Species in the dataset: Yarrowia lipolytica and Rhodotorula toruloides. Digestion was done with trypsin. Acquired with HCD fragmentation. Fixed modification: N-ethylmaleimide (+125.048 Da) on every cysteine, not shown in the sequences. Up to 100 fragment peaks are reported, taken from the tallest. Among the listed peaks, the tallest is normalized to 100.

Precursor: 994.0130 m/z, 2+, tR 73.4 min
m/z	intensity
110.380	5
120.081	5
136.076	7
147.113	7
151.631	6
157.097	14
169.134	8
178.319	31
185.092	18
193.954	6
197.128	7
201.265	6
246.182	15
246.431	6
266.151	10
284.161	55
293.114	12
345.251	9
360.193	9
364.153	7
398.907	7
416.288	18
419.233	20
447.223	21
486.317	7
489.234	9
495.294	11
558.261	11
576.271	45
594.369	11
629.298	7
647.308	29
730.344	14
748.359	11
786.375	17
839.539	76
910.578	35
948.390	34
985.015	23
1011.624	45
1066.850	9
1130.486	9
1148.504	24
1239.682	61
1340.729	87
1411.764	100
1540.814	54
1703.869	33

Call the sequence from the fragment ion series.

A precursor at m/z 994.0130 with charge 2+ means a neutral mass of 1986.011 Da.

The y ladder begins at 19.018 (water plus a proton) and is read from the C-terminus:
y1 147.113: +128.095 = K
y2 246.182: +99.069 = V
y3 345.251: +99.069 = V
y4 416.288: +71.037 = A
y ion 839.539: +423.251 = a gap that this step does not resolve
y ion 910.578: +71.039 = A
y ion 1011.624: +101.046 = T
y ion 1239.682: +228.058 = C(+125.05)
y ion 1340.729: +101.047 = T
y ion 1411.764: +71.035 = A
y ion 1540.814: +129.050 = E
y ion 1703.869: +163.055 = Y
From the end of the y ladder to the whole peptide (MH+): 283.15 = a mass that would fit P + W

Beginning at a proton (1.007), read the b ions from the N-terminus:
b2 185.092: +184.085 = a mass that would fit P + S
b3 284.161: +99.069 = V
b4 447.223: +163.062 = Y
b5 576.271: +129.048 = E
b6 647.308: +71.037 = A
b7 748.359: +101.051 = T
b ion 1148.504: +400.145 = a gap that this step does not resolve

Combined: {184.085}VYEATCTA{423.251}AVVK. These steps give only the mass of each gap.

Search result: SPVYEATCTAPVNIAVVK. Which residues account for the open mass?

SP weighs 184.085, for the gap of 184.085.
PVNI weighs 423.248, for the gap of 423.251.
Total: 1986.013 Da calculated, 1986.011 Da from the precursor.

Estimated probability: 0.99
Labelled peaks: imm Y (136.076) | y1 (147.113) | a2 (157.097) | int(PV-28) (169.134) | b2 (185.092) | int(PV) (197.128) | y2 (246.182) | b3-18 (266.151) | b3 (284.161) | int(YE) (293.114) | y3 (345.251) | int(PVY) (360.193) | int(YEA) (364.153) | y4 (416.288) | a4 (419.233) | b4 (447.223) | int(PVYE) (489.234) | int(PVNIA) (495.294) | b5-18 (558.261) | b5 (576.271) | b6-18 (629.298) | b6 (647.308) | b7-18 (730.344) | b7 (748.359) | y8 (839.539) | y9 (910.578) | precursor-18^2 (985.015) | y10 (1011.624) | b10-18 (1130.486) | b10 (1148.504) | y11 (1239.682) | y12 (1340.729) | y13 (1411.764) | y14 (1540.814) | y15 (1703.869)